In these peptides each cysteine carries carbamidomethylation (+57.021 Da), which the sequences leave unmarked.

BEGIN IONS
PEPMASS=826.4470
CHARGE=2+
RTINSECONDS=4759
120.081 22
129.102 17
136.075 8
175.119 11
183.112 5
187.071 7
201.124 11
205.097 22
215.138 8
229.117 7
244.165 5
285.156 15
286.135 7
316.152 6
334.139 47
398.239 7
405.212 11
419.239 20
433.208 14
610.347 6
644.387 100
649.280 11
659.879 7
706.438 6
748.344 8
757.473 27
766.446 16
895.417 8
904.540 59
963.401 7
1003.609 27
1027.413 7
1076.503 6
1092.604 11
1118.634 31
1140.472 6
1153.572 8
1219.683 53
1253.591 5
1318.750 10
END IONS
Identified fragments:
175.12 → y1 +R
419.24 → y3 +PF
644.39 → y5 +PK
757.47 → y6 +I
904.54 → y7 +F
1003.61 → y8 +V
1118.63 → y9 +D
1219.68 → y10 +T
610.35 → y10²⁺
1318.75 → y11 +V
659.88 → y11²⁺
205.10 → b2 +FG
334.14 → b3 +E
433.21 → b4 +V
649.28 → b6 +TD
748.34 → b7 +V
895.42 → b8 +F
405.21 → a4
183.11 → int. VT-H2O
187.07 → int. GE
201.12 → int. VT
229.12 → int. EV
316.15 → int. VTD
120.08 → imm F
Suggested sequence: FGEVTDVFIPKPFR (99%)
Mods: none | Monoisotopic mass: 1650.8770 Da | Error: +1.5 ppm | Explained intensity: 79% | Bond coverage: 10 of 13 | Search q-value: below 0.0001 | Measured neutral mass: 1650.879 Da

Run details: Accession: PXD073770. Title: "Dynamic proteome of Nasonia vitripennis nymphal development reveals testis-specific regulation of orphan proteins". The analysed material came from Nasonia vitripennis. Digested with trypsin. Acquisition was done on Q Exactive HF.